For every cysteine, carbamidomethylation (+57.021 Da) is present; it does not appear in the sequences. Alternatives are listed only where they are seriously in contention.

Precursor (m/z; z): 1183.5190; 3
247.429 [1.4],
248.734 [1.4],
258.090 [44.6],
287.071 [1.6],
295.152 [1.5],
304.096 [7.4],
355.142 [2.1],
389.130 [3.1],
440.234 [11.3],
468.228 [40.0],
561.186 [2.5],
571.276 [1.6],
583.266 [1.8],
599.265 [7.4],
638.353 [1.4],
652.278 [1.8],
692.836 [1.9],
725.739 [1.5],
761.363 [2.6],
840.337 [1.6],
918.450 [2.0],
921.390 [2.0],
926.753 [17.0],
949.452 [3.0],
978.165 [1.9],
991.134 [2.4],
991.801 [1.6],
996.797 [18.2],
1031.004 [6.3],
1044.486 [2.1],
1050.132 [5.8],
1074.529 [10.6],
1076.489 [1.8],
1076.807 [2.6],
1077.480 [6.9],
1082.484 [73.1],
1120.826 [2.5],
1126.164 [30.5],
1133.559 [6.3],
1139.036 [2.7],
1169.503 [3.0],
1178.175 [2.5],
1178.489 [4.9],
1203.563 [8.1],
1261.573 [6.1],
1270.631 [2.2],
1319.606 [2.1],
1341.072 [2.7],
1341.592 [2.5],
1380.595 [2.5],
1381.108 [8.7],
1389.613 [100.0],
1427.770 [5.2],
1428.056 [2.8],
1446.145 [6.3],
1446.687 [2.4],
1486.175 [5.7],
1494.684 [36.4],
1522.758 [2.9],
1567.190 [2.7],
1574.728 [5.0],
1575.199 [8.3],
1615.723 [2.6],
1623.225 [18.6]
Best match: (carb)-EMPCPLPCDEESPEAELHNHGIQINSCSVR
Match confidence: 90%
Modified residues: carbamylation on the N-terminus | Elemental formula: C144H226N44O53S4 | Theoretical neutral mass: 3547.5225 Da | Matched intensity: 75% | Backbone bonds with an ion: 15 of 29 | Protein match: Nuclear autoantigen Sp-100 (SP100, P23497) | Location: 263-292 | Organism: Homo sapiens | Measured neutral mass: 3547.535 Da
What each peak is: 1133.56 y10 | 1270.63 y11 | 692.84 y12^2+ | 761.36 y13^2+ | 1031.00 y18^2+ | 1074.53 y19^2+ | 1139.04 y20^2+ | 1203.56 y21^2+ | 1341.07 y23^2+ | 1389.61 y24^2+ | 1446.15 y25^2+ | 1494.68 y26^2+ | 1574.73 y27^2+ | 1050.13 y27^3+ | 1623.23 y28^2+ | 1082.48 y28^3+ | 1126.16 y29^3+ | 304.10 b2 | 561.19 b4 | 1380.60 y24-H2O^2+ | 1381.11 y24-NH3^2+ | 1486.18 y26-NH3^2+ | 258.09 int. PC | 355.14 int. PCP | 389.13 int. MPC | 468.23 int. PCPL

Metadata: Species of origin: Homo sapiens. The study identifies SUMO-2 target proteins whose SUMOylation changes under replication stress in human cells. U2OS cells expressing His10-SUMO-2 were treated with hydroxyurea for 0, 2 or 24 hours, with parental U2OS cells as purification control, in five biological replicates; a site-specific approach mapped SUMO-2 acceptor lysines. Experimental condition: strain: U2OS; treatment: hydroxyurea; time: 2 h; extract: His10-SUMO-2 conjugate purification (denaturing). The proteins had been digested by trypsin. These are HCD spectra.